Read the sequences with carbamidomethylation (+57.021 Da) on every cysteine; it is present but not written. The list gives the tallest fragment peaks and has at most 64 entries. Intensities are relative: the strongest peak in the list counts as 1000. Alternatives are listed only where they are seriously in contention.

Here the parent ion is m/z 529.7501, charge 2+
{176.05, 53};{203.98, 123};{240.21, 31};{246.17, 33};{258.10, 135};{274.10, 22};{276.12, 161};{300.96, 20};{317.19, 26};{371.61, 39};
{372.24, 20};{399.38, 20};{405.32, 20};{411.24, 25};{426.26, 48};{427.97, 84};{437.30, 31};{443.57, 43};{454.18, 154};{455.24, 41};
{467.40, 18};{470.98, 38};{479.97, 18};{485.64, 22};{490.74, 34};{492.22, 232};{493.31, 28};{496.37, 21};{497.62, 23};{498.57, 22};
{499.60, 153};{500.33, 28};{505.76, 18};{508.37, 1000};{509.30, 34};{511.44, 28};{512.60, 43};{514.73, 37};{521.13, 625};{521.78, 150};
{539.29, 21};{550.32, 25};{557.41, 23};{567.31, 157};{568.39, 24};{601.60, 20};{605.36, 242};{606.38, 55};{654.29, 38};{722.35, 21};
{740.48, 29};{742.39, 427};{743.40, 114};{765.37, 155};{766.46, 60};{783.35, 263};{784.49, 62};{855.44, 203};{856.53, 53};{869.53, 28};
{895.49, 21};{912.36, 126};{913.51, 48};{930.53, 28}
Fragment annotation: a1 at 176.05, b1 at 203.98, y2-H2O at 258.10, y2 at 276.12, b2 at 317.19, y3 at 405.32, a3 at 426.26, b3 at 454.18, b3 13C at 455.24, y4 at 492.22, y4 13C at 493.31, precursor-H2O++ at 521.13, a4 at 539.29, b4 at 567.31, b4 13C at 568.39, y5 at 605.36, y5 13C at 606.38, b5 at 654.29, y6 at 742.39, y6 13C at 743.40, b6-H2O at 765.37, b6-H2O 13C at 766.46, b6 at 783.35, b6 13C at 784.49, y7 at 855.44, y7 13C at 856.53, b7 at 912.36, b7 13C at 913.51
Match: [Carbamyl]-CIHLSEEK
Confidence: probable
Modifications: carbamylation on the N-terminus
Molecular formula: C43H71N13O16S
Calculated mass: 1057.4862 Da
Mass error: -0.6 ppm
Cleavages seen: 7 of 7
Measured neutral mass: 1057.486 Da
Stretches of unproven order: none

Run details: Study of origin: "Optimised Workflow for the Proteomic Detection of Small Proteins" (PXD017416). The sample was prepared from Bacillus subtilis subsp. subtilis str. 168. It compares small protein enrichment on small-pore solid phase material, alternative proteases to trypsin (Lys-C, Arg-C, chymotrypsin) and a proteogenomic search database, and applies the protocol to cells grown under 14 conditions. The sample: strain: 168 trp+; material: cells; extract: Lys-C digest; method: LTQ Orbitrap Elite, CID. Protease used: trypsin. Fragmentation used: CID. Fragment masses are of low resolution, good to about 0.5 m/z.